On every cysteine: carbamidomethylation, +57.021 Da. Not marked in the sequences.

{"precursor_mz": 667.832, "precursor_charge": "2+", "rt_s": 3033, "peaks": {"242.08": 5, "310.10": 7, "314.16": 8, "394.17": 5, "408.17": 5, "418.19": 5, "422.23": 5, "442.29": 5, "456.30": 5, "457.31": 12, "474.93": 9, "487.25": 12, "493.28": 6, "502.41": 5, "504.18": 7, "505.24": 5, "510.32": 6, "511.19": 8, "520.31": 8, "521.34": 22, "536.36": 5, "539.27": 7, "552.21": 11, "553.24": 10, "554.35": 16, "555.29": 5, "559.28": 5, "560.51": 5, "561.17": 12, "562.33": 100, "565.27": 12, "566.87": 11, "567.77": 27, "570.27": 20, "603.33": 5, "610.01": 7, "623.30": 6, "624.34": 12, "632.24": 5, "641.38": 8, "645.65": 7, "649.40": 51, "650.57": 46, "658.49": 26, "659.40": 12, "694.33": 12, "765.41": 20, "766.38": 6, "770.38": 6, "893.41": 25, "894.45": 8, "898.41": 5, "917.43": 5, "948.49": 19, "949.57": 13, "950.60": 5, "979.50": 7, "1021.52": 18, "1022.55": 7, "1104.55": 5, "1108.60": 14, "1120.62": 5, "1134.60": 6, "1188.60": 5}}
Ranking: {"AELQQAEFAAEK": "99%"}
Cleavages seen: 8 of 11 | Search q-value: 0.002 | From protein: Isocitrate lyase (HNR31_001611, A0A7W0BYS1) | Termini: one end was not made by the enzyme | Stretches of unproven order: A1-E2, A9-E11
Peak annotations: 567.77 y10++, 893.41 y8, 765.41 y7, 570.27 b5, 1021.52 y9, 624.34 b6-NH3, 694.33 y6, 565.27 y5, 552.21 b5-H2O, 641.38 b6, 894.45 y8 iso1, 314.16 b3, 1022.55 y9 iso1, 623.30 b6-H2O, 1134.60 y10, 766.38 y7 iso1, 770.38 b7, 442.29 b4, 917.43 b8, 1188.60 b11, 418.19 y4

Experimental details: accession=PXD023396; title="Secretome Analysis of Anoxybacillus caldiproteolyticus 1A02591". Source organism: Thermaerobacillus caldiproteolyticus. Sample details: strain: 1A02591; material: culture supernatant (secretome); medium: casein medium (0.3% casein, 0.2% yeast extract, artificial seawater, pH 7.5); time: 12 h growth at 55°C; extract: TCA/acetone precipitated proteins, trypsin digest; genome: JAEILW000000000. Proteolysis: trypsin. Instrument used: LTQ Orbitrap Elite. Fragmentation used: CID. Fragment m/z values are accurate only to about 0.5.